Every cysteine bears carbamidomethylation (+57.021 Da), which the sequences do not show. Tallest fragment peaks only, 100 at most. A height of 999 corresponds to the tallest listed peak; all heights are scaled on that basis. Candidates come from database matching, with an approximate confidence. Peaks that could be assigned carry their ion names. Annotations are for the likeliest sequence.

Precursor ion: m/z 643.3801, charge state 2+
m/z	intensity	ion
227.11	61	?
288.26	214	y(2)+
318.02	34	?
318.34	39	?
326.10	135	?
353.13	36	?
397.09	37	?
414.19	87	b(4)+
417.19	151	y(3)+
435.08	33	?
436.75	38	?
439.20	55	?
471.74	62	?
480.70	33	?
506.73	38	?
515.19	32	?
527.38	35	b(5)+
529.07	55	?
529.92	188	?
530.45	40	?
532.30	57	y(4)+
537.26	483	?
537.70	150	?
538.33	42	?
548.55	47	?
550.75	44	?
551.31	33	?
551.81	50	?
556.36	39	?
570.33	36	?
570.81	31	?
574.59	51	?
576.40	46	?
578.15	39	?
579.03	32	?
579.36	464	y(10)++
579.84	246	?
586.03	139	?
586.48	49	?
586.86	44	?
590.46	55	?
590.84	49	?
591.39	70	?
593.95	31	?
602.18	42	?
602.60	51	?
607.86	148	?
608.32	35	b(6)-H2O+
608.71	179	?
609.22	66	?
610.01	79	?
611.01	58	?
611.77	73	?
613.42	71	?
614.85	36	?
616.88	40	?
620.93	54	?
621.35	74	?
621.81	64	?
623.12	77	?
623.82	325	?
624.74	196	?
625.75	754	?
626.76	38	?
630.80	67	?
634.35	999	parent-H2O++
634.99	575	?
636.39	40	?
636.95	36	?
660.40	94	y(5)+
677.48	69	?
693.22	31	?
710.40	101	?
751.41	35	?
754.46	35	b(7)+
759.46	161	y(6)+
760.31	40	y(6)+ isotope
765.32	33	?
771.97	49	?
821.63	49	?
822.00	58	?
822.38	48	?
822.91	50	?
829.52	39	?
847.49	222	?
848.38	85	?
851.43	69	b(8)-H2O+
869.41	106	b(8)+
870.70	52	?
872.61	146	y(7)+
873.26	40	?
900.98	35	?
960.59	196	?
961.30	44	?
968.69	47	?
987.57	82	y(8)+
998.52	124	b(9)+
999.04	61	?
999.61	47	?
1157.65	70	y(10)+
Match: KGLDIVKDELR (near certain, 99%)
Modifications: none
Chemical formula: C56H100N16O18
Monoisotopic mass: 1284.7402 Da
Precursor error: +4.3 ppm
Matched intensity: 29%

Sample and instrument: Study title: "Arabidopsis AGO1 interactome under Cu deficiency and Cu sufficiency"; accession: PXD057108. Species: Arabidopsis thaliana. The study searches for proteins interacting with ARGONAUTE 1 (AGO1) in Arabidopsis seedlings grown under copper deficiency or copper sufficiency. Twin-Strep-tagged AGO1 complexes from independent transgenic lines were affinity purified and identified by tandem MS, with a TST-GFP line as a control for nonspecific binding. Sample conditions: strain: Col-0; material: seedlings; time: 12 days growth; extract: Strep-Tactin affinity purification of TST-AGO1 complexes. Cleavage enzyme: trypsin. MS instrument: Orbitrap Fusion | fragmentation: CID. MS2 resolution: low (0.5 m/z tolerance).